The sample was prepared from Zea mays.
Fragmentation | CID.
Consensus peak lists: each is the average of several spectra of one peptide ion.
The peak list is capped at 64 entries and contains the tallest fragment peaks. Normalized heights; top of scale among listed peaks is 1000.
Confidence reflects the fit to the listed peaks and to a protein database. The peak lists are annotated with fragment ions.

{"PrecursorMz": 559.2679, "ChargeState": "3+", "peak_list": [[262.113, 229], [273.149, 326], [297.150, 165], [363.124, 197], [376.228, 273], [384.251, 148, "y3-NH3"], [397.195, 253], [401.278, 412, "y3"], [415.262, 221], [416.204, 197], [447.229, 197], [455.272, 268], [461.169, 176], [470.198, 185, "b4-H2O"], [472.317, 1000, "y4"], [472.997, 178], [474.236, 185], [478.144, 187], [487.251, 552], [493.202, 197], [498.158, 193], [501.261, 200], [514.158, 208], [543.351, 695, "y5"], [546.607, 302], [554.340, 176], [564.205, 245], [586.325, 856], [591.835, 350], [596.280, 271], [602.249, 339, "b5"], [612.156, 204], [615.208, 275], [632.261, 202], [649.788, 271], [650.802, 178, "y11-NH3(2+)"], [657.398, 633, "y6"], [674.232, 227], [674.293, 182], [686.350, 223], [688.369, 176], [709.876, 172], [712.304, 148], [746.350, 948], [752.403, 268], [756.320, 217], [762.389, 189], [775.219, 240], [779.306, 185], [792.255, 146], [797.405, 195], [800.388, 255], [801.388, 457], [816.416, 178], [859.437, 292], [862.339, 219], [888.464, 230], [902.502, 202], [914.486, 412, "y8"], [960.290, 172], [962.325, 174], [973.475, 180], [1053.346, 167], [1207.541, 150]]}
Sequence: NIMENC[+57.0215]QENAAILR 90%
Mods: carbamidomethylation on C6; Elemental formula: C67H114N22O24S2; Theoretical neutral mass: 1674.7818 Da; Order not fixed by the main ion series: N1-N5, Q7-E8, I12-R14